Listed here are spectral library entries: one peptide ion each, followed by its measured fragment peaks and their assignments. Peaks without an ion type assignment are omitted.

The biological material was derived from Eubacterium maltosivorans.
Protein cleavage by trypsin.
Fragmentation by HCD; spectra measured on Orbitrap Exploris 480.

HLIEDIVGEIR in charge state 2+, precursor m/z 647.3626
1156.654 : 282 "y10"
1043.572 : 999 "y9"
1006.508 : 50 "b9"
930.483 : 338 "y8"
801.450 : 158 "y7"
686.425 : 162 "y6"
638.354 : 102 "precursor-18^2+"
608.306 : 66 "b5"
573.337 : 73 "y5"
474.267 : 53 "y4"
364.234 : 102 "b3"
346.223 : 183 "b3-18"
288.204 : 146 "y2"
251.150 : 682 "b2"
223.155 : 499 "a2"
175.120 : 71 "y1"
110.071 : 474 "imm H"
Match confidence: firm, 99%